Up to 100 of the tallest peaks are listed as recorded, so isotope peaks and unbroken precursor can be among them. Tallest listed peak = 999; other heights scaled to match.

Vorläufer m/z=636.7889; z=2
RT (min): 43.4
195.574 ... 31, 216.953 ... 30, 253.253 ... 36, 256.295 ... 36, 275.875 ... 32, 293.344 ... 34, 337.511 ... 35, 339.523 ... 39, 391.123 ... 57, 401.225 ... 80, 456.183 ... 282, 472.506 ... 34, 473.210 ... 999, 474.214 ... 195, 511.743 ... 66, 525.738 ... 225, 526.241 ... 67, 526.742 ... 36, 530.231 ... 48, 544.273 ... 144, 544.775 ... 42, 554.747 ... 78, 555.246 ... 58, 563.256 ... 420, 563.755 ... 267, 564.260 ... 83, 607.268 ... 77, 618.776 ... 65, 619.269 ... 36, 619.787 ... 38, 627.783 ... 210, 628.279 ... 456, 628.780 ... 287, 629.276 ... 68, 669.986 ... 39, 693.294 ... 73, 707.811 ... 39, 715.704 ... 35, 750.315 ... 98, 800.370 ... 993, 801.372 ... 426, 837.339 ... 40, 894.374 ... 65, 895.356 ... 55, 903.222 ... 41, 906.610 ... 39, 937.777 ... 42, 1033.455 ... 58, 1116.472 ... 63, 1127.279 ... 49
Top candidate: RGGSDGYGSGRGF
P(correct): 99%
Other candidates: -
Elemental formula: C52H77N19O19
Calculated monoisotopic mass: 1271.5643 Da
Cleavages seen: 8 of 12
From protein: Heterogeneous nuclear ribonucleoproteins A2/B1 (HNRNPA2B1, P22626)
Position in protein: 228-240
Measured neutral mass: 1271.563 Da
Residues whose order the peaks leave open: G2-D5, G12-F13
Peak assignments:
m/z 456.183: b5-NH3
m/z 473.210: b5
m/z 474.214: b5 M+1
m/z 525.738: b11++
m/z 526.241: b11++ M+1
m/z 526.742: b11++ M+2
m/z 530.231: b6
m/z 563.256: y6-NH3
m/z 564.260: y6-NH3 M+1
m/z 627.783: parent-H2O++
m/z 628.279: parent-NH3++
m/z 628.780: parent-NH3++ M+1
m/z 629.276: parent-NH3++ M+2
m/z 693.294: b7
m/z 750.315: b8
m/z 800.370: y8
m/z 801.372: y8 M+1
m/z 837.339: b9
m/z 894.374: b10
m/z 1033.455: b11-NH3
m/z 1116.472: y12

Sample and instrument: The sample analysed here came from Homo sapiens. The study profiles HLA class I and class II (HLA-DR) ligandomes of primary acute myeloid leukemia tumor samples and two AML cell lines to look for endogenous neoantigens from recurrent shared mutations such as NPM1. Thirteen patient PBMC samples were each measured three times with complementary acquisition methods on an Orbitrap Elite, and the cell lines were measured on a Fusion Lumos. Sample details: material: peripheral blood mononuclear cells; clinical group: acute myeloid leukemia; extract: HLA-bound peptides (immunoprecipitation). The peptides went into the measurement without being digested by a protease. Fragmentation method: CID.